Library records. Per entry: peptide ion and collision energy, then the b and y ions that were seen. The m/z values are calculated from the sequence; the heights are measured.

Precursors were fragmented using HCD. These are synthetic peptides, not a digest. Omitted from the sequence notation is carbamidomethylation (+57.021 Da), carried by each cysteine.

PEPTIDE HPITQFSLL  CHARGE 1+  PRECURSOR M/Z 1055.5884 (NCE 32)
235.119  100 = b2
348.203  46 = b3
449.251  17 = b4
577.309  26 = b5
708.393  7 = y6
724.378  23 = b6
811.410  15 = b7
918.529  25 = y8
924.494  33 = b8

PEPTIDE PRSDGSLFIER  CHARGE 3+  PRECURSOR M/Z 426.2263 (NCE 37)
175.119  80 = y1
228.614  6 = b4^2
254.161  17 = b2
257.124  2 = b5^2
300.640  1 = b6^2
304.162  47 = y2
341.193  6 = b3
417.246  92 = y3
456.220  61 = b4
512.259  2 = y9^2
513.242  24 = b5
564.314  100 = y4
600.274  55 = b6
677.398  9 = y5
713.358  18 = b7
821.452  1 = y7
860.426  2 = b8

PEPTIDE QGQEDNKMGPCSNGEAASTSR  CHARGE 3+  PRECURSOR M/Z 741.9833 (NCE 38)
175.119  34 = y1
186.087  36 = b2
314.146  12 = b3
443.188  13 = b4
450.231  53 = y4
521.268  53 = y5
592.305  100 = y6
721.348  29 = y7
778.369  72 = y8
892.412  54 = y9
979.444  57 = y10
1139.475  23 = y11
1236.527  31 = y12
1293.549  56 = y13
1424.589  15 = y14

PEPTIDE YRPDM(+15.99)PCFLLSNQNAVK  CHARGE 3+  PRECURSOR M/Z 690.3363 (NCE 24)
147.113  16 = y1
246.181  7 = y2
317.218  3 = y3
320.172  11 = b2
340.147  8 = b5^2
380.701  4 = y7^2
388.673  5 = b6^2
431.261  5 = y4
437.243  10 = y8^2
468.689  25 = b7^2
493.785  5 = y9^2
532.251  6 = b4
542.223  58 = b8^2
559.320  6 = y5
567.319  2 = y10^2
598.765  90 = b9^2
655.307  37 = b10^2
673.363  25 = y6
679.287  30 = b5
695.861  16 = y12^2
698.823  6 = b11^2
760.395  100 = y7
819.874  2 = b13^2
873.479  92 = y8
875.419  6 = y15^2
876.895  5 = b14^2
912.414  7 = b15^2
936.370  7 = b7
961.948  7 = b16^2
986.563  34 = y9
1083.439  24 = b8
1133.631  18 = y10
1196.523  18 = b9
1309.607  4 = b10

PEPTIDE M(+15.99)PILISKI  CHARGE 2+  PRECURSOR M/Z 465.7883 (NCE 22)
132.102  49 = y1
245.095  57 = b2
260.197  27 = y2
343.744  6 = y6^2
347.229  91 = y3
358.180  77 = b3
392.271  29 = y7^2
400.241  52 = b7^2
460.313  92 = y4
471.264  55 = b4
573.397  100 = y5
584.348  58 = b5
671.380  56 = b6
686.481  68 = y6
783.534  61 = y7
799.475  30 = b7

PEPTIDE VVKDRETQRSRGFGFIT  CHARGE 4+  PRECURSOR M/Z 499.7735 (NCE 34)
120.066  58 = y1
199.144  5 = b2
233.150  3 = y2
243.141  1 = b6^3
442.266  2 = b4
452.588  1 = b11^3
471.595  1 = b12^3
518.943  5 = y13^3
520.618  1 = b13^3
539.625  50 = b14^3
556.812  1 = b9^2
557.285  3 = y14^3
584.815  1 = y10^2
588.648  100 = b15^3
599.983  47 = y15^3
600.328  45 = b10^2
626.343  14 = b16^3
633.006  41 = y16^3
635.339  2 = y11^2
699.860  1 = y12^2
727.410  2 = b6
808.934  7 = b14^2
882.469  10 = b15^2

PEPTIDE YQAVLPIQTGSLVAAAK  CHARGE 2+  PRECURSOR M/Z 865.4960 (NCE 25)
147.113  1 = y1
218.150  1 = y2
292.129  19 = b2
360.224  2 = y4
363.166  27 = b3
459.293  1 = y5
462.235  25 = b4
572.377  1 = y6
575.319  22 = b5
578.340  9 = y12^2
634.882  8 = y13^2
659.409  1 = y7
672.372  1 = b6
716.430  3 = y8
719.935  1 = y15^2
783.964  1 = y16^2
785.456  1 = b7
817.478  3 = y9
913.514  1 = b8
945.536  5 = y10
1014.562  1 = b9
1058.620  2 = y11
1071.583  1 = b10
1155.673  100 = y12
1268.757  27 = y13
1271.699  1 = b12
1367.826  6 = y14
1370.768  1 = b13
1438.863  10 = y15
1441.805  1 = b14
1512.842  1 = b15

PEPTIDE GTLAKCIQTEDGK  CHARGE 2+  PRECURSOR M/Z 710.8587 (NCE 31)
147.113  25 = y1
159.076  6 = b2
204.134  100 = y2
272.160  32 = b3
319.161  86 = y3
343.198  32 = b4
448.204  11 = y4
539.763  30 = y9^2
549.251  43 = y5
575.282  25 = y10^2
631.323  24 = b6
631.824  30 = y11^2
677.310  15 = y6
744.407  18 = b7
790.394  23 = y7
872.466  7 = b8
950.425  82 = y8
1078.520  44 = y9
1102.556  10 = b10
1149.557  38 = y10
1217.583  35 = b11

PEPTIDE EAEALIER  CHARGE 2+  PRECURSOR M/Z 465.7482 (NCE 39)
175.119  93 = y1
201.087  55 = b2
265.668  1 = y4^2
304.162  58 = y2
330.130  4 = b3
401.227  1 = y7^2
417.246  100 = y3
530.330  85 = y4
601.367  92 = y5
730.409  45 = y6
801.446  9 = y7

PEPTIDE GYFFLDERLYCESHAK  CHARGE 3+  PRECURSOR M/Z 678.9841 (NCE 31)
147.113  13 = y1
218.150  7 = y2
221.092  21 = b2
355.209  2 = y3
368.160  14 = b3
442.241  2 = y4
571.283  2 = y5
571.287  2 = b9^2
582.285  2 = y9^2
646.806  38 = y10^2
704.320  30 = y11^2
731.314  6 = y6
760.862  70 = y12^2
834.396  100 = y13^2
907.930  85 = y14^2